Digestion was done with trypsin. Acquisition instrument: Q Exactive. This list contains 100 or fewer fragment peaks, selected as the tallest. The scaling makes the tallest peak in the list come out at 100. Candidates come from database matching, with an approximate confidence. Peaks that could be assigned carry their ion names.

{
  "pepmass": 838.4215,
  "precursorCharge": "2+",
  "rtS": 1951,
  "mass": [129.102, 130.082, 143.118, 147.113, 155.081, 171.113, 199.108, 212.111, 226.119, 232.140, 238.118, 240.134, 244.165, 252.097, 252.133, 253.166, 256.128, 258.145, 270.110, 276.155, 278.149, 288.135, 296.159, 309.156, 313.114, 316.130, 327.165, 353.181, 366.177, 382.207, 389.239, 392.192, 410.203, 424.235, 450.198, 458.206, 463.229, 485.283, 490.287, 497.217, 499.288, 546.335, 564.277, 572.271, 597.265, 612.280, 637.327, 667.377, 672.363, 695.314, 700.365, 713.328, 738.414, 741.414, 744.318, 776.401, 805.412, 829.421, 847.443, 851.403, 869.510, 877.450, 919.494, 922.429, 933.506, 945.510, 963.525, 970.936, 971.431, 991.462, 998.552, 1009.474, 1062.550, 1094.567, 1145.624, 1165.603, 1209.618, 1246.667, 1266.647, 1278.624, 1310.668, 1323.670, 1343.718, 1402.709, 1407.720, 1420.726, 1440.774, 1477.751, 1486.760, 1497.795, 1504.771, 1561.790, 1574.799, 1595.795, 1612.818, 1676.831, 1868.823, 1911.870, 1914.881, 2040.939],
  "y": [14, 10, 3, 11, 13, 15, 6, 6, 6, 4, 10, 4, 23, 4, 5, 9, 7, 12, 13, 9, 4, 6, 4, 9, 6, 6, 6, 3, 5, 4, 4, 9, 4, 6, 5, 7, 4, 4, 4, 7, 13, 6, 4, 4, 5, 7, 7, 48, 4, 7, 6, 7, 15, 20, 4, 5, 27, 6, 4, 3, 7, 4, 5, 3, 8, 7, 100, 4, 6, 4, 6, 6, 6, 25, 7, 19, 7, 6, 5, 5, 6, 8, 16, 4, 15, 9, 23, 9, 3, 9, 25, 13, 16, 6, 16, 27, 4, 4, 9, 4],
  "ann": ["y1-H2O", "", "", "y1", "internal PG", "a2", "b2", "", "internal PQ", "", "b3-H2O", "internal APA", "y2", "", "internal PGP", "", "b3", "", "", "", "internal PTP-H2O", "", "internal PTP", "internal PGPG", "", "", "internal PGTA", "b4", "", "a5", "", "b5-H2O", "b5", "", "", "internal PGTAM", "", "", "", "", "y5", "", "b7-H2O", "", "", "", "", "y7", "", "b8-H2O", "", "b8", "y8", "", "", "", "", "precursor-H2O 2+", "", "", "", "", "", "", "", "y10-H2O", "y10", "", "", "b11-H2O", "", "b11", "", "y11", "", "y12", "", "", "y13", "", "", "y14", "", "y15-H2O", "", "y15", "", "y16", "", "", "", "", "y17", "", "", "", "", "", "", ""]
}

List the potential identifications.
TPGPGTAMPQAPAGPTPK
Confidence in the match: 90%
Apparently also in the isolation window: DGPPTFEKPAM[Oxidation]TIEK (2+, m/z 838.91): 270.110 b3; 276.155 y2; 389.239 y3; 490.287 y4; 744.318 b7; 805.412 y7; 933.506 y8; 1062.550 y9; 1209.618 y10; 1310.668 y11; 1407.720 y12; 1504.771 y13; 1561.790 y14